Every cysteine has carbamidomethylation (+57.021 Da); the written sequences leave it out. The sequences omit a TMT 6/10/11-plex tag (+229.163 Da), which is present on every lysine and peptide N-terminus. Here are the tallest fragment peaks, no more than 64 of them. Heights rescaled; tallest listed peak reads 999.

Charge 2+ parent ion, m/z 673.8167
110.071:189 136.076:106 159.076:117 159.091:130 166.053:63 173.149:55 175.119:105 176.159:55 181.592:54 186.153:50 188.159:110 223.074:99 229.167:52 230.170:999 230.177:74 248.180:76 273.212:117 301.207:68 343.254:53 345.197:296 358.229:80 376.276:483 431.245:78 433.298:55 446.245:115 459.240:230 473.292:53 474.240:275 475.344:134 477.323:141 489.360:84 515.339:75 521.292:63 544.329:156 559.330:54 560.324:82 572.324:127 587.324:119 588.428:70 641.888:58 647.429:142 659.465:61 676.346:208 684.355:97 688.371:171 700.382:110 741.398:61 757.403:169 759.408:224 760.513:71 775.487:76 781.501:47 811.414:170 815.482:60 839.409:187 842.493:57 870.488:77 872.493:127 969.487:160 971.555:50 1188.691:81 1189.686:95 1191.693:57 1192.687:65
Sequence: ASSSGGYWVGM[Oxidation]
Match confidence: 0.65
Fragment ions: [(136.076, "imm(Y)"), (159.076, "y2-CH4SO+"), (159.091, "imm(W)"), (166.053, "y1+"), (223.074, "y2+"), (230.170, "cleaved tag"), (273.212, "a1+"), (301.207, "b1+"), (676.346, "b6+"), (811.414, "a7+"), (839.409, "b7+")]

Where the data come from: Taxonomy: Sus scrofa domesticus. Peptides were produced with trypsin as the protease. Spectra from Orbitrap Fusion Lumos, fragmentation method HCD.